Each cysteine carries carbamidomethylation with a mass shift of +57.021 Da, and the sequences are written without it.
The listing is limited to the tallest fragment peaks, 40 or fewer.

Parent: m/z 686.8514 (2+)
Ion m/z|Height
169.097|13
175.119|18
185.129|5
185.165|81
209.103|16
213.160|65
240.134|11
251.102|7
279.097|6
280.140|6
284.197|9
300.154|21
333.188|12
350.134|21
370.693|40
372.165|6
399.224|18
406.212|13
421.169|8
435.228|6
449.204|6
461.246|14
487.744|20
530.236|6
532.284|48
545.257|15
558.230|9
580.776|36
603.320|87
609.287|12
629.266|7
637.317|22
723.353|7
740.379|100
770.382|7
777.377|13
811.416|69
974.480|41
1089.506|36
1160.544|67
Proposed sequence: VLADYAHAAQSAR (confidence 99%)
Mods: none
Molecular formula: C59H93N19O19
Monoisotopic mass: 1371.6895 Da
Backbone bonds with an ion: 11 of 12
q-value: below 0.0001
From protein: NADH-dependent flavin oxidoreductase, Oye family (SPO2615, Q5LQ81)
Organism: Ruegeria pomeroyi
Observed mass: 1371.688 Da
Ion assignments: y7 at 740.379; y6 at 603.320; a2 at 185.165; y8 at 811.416; y11 at 1160.544; b2 at 213.160; y5 at 532.284; y9 at 974.480; y7 2+ at 370.693; y11 2+ at 580.776; y10 at 1089.506; y12 2+ at 637.317; int(LAD) at 300.154; int(ADY) at 350.134; y9 2+ at 487.744; b4 at 399.224; y1 at 175.119; int(AH) at 209.103; y10 2+ at 545.257; y4 at 461.246; y8 2+ at 406.212; y3 at 333.188; b3 at 284.197; int(ADYA) at 421.169; b7 at 770.382; y7-NH3 at 723.353; int(DY-CO) at 251.102; int(DY) at 279.097; int(YAH) at 372.165; int(AHA) at 280.140; int(LA) at 185.129

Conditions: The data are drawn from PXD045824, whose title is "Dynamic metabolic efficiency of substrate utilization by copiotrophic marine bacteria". Species listed for the study: Alteromonas macleodii and Ruegeria pomeroyi DSS-3. Cleaved with trypsin. The peptides were measured on Orbitrap Fusion.